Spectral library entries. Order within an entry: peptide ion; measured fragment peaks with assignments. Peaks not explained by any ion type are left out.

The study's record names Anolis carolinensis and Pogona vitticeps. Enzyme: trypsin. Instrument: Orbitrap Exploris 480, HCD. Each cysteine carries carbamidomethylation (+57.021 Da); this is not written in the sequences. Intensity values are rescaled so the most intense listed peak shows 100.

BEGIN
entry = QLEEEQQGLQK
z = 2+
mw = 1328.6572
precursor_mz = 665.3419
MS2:
129.103 ... 30 [y1-H2O+]
147.113 ... 19 [y1+]
214.155 ... 57 [a2+]
224.141 ... 14 [b2-H2O+]
225.125 ... 20 [b2-NH3+]
241.083 ... 21 [internal-EE-H2O]
242.152 ... 24 [b2+]
258.146 ... 23 [y2-NH3+]
259.094 ... 24 [internal-EE]
275.172 ... 21 [y2+]
354.170 ... 23 [b3-NH3+]
445.279 ... 34 [y4+]
556.304 ... 22 [y5-NH3+]
573.342 ... 29 [y5+]
656.332 ... 100 [precursor-H2O++]
684.369 ... 18 [y6-NH3+]
701.400 ... 22 [y6+]
830.439 ... 50 [y7+]
941.467 ... 17 [y8-H2O+]
959.487 ... 55 [y8+]
1037.484 ... 19 [b9-H2O+]
1070.520 ... 23 [y9-H2O+]
1088.519 ... 69 [y9+]
END
Confidence: 0.99

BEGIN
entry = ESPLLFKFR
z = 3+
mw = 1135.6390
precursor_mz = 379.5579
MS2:
120.081 ... 25 [F immonium]
175.120 ... 18 [y1+]
183.150 ... 81 [internal-PL-CO]
189.087 ... 18 [a2+]
199.072 ... 27 [b2-H2O+]
211.145 ... 58 [internal-PL]
296.125 ... 25 [b3-H2O+]
299.179 ... 27 [y4++]
307.531 ... 91 [y7+++]
322.186 ... 28 [y2+]
355.721 ... 38 [y5++]
412.264 ... 51 [y6++]
450.285 ... 41 [y3+]
460.795 ... 63 [y7++]
597.351 ... 97 [y4+]
710.438 ... 100 [y5+]
823.519 ... 39 [y6+]
END
Confidence: 0.90

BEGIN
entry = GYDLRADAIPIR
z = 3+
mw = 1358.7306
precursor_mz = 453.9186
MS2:
136.076 ... 71 [Y immonium]
175.120 ... 32 [y1+]
193.098 ... 86 [a2+]
193.133 ... 16 [y3++]
368.231 ... 6 [y3-NH3+]
385.258 ... 75 [y3+]
498.337 ... 8 [y4+]
512.820 ... 66 [y9++]
569.381 ... 6 [y5+]
570.333 ... 100 [y10++]
791.369 ... 28 [b7+]
862.407 ... 34 [b8+]
END
Confidence: 0.99

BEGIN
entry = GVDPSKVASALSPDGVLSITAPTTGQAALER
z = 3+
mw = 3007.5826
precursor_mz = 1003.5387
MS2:
129.103 ... 11 [a2+]
175.120 ... 4 [y1+]
270.111 ... 7 [internal-PDG]
313.190 ... 4 [internal-PSK]
341.185 ... 5 [a4+]
369.177 ... 5 [b4+]
456.213 ... 7 [b5+]
482.262 ... 6 [internal-PDGVL]
522.279 ... 15 [y10++]
556.801 ... 5 [b12++]
569.293 ... 6 [internal-PDGVLS]
683.373 ... 4 [b7+]
691.352 ... 6 [b15++]
740.888 ... 5 [b16++]
744.399 ... 6 [y7+]
897.478 ... 4 [b19++]
912.476 ... 6 [b10+]
946.499 ... 4 [y9+]
1025.554 ... 13 [b11+]
1043.552 ... 100 [y10+]
1094.583 ... 6 [b12-H2O+]
1112.595 ... 20 [b12+]
1114.590 ... 27 [y11+]
1215.638 ... 46 [y12+]
1328.720 ... 10 [y13+]
1415.758 ... 13 [y14+]
1480.773 ... 5 [b16+]
1528.830 ... 5 [y15+]
END
Confidence: 0.99